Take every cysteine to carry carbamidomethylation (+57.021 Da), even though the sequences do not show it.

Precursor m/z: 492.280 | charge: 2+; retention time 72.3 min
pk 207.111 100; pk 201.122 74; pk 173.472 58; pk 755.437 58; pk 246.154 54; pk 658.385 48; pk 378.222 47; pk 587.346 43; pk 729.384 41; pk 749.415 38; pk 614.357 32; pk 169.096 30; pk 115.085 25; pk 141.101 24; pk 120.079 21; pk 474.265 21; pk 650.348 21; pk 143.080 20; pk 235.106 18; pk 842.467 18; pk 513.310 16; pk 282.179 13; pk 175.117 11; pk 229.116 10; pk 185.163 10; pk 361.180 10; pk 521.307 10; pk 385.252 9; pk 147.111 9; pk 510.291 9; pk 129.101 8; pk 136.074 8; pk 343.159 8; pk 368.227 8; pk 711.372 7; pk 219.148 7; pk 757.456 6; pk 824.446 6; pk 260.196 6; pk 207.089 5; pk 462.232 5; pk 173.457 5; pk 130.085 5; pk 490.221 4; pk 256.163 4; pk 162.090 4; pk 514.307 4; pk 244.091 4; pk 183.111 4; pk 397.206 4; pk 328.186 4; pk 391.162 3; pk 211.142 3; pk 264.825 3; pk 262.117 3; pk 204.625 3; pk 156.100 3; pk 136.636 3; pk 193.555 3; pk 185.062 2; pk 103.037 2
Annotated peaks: 175.12 [y_1], 201.12 [a_2], 229.12 [b_2], 246.15 [y_2], 282.18 [internal IPA], 361.18 [y_3], 378.22 [y_7(2+)], 397.21 [b_4], 474.27 [y_4], 510.29 [b_5], 587.35 [y_5], 658.39 [y_6], 755.44 [y_7]
Top candidate: DIPALLDAR [very strong]
Mods: none | Molecular formula: C43H74N12O14 | Monoisotopic mass: 982.5447 Da | Cleavages seen: 7 of 8 | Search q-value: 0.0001 | From protein: Neutral cholesterol ester hydrolase 1 (ROHU_000611, A0A498P431) | Protein positions: 315-323 | Taxon: Labeo rohita | Observed mass: 982.545 Da | Order taken from the database: D1-I2

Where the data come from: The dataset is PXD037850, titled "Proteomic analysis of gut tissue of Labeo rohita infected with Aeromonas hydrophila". In terms of species, the sample is from Labeo rohita. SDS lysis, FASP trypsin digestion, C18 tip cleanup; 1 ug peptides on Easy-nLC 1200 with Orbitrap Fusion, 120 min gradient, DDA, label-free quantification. The sample: material: intestine tissue; treatment: vehicle (PBS injection); time: 48 hours post infection. Digestion: trypsin. Run on Orbitrap Fusion, fragmented with HCD.